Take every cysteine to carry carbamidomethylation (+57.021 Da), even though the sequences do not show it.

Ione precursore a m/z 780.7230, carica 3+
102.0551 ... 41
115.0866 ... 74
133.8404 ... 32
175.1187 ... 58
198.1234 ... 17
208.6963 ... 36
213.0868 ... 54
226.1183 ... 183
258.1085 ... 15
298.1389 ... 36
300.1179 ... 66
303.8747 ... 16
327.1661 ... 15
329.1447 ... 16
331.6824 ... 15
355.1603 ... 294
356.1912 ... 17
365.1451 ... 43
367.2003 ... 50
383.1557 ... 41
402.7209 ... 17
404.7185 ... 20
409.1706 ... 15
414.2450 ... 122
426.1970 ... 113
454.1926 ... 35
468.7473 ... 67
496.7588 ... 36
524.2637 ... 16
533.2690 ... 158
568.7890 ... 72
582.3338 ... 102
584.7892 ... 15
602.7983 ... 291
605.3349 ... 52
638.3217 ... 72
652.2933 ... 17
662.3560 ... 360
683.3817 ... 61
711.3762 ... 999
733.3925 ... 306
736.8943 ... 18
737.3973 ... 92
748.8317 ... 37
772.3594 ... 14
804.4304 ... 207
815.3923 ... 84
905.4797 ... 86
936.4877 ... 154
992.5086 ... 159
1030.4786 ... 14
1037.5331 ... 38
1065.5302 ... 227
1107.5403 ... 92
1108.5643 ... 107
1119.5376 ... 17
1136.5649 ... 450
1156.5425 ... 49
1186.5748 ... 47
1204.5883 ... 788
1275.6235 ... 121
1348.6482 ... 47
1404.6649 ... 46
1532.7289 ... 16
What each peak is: b7+ at 711.3762; y13+ at 1204.5883; b11+ at 1136.5649; y7+ at 662.3560; y8+ at 733.3925; int(EPQ) at 355.1603; y13++ at 602.7983; b10+ at 1065.5302; y9+ at 804.4304; int(PQ) at 226.1183; y11+ at 992.5086; b10++ at 533.2690; b9+ at 936.4877; b4+ at 414.2450; y14+ at 1275.6235; int(AEPQ) at 426.1970; b6+ at 582.3338; y12+ at 1107.5403; y10+ at 905.4797; y17++ at 815.3923; b11++ at 568.7890; y14++ at 638.3217; b9++ at 468.7473; int(PDS) at 300.1179; a7+ at 683.3817; y1+ at 175.1187; int(PD) at 213.0868; y6+ at 605.3349; y8++ at 367.2003; b13+ at 1348.6482; y13-H2O+ at 1186.5748; y15+ at 1404.6649; imm E at 102.0551; a10+ at 1037.5331; int(PAE) at 298.1389; y11++ at 496.7588; b8++ at 404.7185; b7++ at 356.1912; b11-NH3+ at 1119.5376; int(PAEPQE) at 652.2933; int(PQ-CO) at 198.1234; y9++ at 402.7209; b10-H2O++ at 524.2637; int(QEA) at 329.1447; y16+ at 1532.7289; y7++ at 331.6824; int(QE) at 258.1085
Match: SRVAPAEPQEAPDSTAAGGSASKR - 0.99
Modified residues: none
Formula: C95H158N32O37
Calculated monoisotopic mass: 2339.1466 Da
Backbone bonds with an ion: 15 of 23
Observed mass: 2339.147 Da
Order not fixed by the main ion series: S1-A4, P5-A6, G19-K23

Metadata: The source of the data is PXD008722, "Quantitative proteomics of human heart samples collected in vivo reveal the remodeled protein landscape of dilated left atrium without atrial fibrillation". Taxonomy: Homo sapiens. Conditions of this sample: material: right atrium biopsy; clinical group: mitral valve regurgitation; fraction: 12. Digestion enzyme: trypsin. The instrument was Q Exactive, and the fragmentation method was HCD.